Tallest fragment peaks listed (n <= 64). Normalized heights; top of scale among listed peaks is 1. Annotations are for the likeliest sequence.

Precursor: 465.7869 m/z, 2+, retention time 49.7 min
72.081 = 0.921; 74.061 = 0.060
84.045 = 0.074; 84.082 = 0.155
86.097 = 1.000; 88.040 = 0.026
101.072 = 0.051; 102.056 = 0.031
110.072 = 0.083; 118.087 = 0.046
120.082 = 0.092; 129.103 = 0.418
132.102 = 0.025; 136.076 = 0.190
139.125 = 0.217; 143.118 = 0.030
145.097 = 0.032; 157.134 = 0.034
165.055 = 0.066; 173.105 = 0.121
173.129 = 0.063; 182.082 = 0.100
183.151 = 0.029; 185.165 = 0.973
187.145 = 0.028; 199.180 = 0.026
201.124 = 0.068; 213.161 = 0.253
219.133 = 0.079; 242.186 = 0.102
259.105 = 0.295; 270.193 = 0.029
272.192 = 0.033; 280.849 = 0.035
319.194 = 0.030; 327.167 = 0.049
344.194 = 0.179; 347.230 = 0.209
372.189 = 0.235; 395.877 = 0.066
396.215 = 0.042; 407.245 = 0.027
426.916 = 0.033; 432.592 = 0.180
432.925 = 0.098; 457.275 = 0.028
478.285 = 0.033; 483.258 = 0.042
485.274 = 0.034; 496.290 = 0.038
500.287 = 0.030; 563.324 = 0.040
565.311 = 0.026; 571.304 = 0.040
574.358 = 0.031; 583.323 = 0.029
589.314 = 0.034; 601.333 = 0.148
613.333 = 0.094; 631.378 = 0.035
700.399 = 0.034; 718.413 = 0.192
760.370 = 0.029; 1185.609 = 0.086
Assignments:
| m/z | ion |
|---|---|
| 118.087 | y1 +V |
| 219.133 | y2 +T |
| 347.230 | y3 +K |
| 574.358 | y5 +NI |
| 631.378 | y6 +G |
| 718.413 | y7 +S |
| 213.161 | b2 +VL |
| 407.245 | b8 2+ |
| 201.124 | y2-H2O |
| 700.399 | y7-H2O |
| 185.165 | a2 |
| 457.275 | precursor-NH3 2+ |
| 242.186 | int IK |
| 259.105 | int SGN |
| 372.189 | int LSGN |
| 72.081 | Imm-V |
| 74.061 | Imm-T |
| 84.082 | Imm-K-NH3 |
| 86.097 | Imm-L/I |
Likeliest peptide: VLSGNIKTV
Match confidence: 99%
Other contenders: -
Modified residues: none; Formula: C41H75N11O13; Precursor mass error: +5.0 ppm; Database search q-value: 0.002; From protein: Ankyrin repeat domain-containing protein 29 (ANKRD29, Q8N6D5); Position in protein: 251-259; Protein's organism: Homo sapiens

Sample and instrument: Sampled organism(s): Homo sapiens. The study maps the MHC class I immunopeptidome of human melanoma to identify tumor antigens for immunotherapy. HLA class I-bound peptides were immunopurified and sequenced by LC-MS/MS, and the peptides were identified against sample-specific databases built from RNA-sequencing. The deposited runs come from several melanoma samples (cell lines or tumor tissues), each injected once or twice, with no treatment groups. Sample conditions: extract: MHC class I immunoprecipitated peptides. Which protease was used? None; the peptides were measured undigested. Instrument used: orbitrap.